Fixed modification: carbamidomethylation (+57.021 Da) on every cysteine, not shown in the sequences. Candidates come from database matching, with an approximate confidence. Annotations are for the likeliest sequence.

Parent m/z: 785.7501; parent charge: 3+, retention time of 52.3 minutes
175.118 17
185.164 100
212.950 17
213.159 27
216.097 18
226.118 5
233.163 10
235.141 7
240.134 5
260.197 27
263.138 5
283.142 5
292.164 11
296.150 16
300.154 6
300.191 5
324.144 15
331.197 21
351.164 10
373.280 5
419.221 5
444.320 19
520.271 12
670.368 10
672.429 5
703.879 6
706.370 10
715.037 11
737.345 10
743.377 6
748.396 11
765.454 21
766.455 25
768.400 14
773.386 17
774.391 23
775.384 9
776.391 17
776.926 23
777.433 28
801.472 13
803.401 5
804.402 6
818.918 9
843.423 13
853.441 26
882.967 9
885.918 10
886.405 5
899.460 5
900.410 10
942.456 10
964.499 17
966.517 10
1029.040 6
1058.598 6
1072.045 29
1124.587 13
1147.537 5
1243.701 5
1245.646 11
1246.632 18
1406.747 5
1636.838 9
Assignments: y2 (260.20) | y3 (373.28) | y4 (444.32) | y6 (672.43) | y7 (801.47) | y9 (1058.60) | y11 (1243.70) | y12 (1406.75) | y12++ (703.88) | y13++ (768.40) | y14 (1636.84) | y14++ (818.92) | y15++ (882.97) | y16++ (964.50) | y19++ (1072.05) | y19+++ (715.04) | b2 (213.16) | b3 (300.19) | a2 (185.16) | SGA internal (216.10) | IDA internal (300.15)
Proposed peptides:
1) LVSGAYKTEYGQEKEIDAIIK | 0.99
Calculated mass: 2354.2369 Da
Intensity explained: 40%
Bond coverage: 14 of 20
Protein's organism: Dreissena polymorpha
Precursor neutral mass: 2354.228 Da

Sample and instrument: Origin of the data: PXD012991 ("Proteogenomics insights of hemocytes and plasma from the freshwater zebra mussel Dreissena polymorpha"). The sample analysed here came from Dreissena polymorpha. The digestion used trypsin. Tandem mass spectra were obtained on Q Exactive.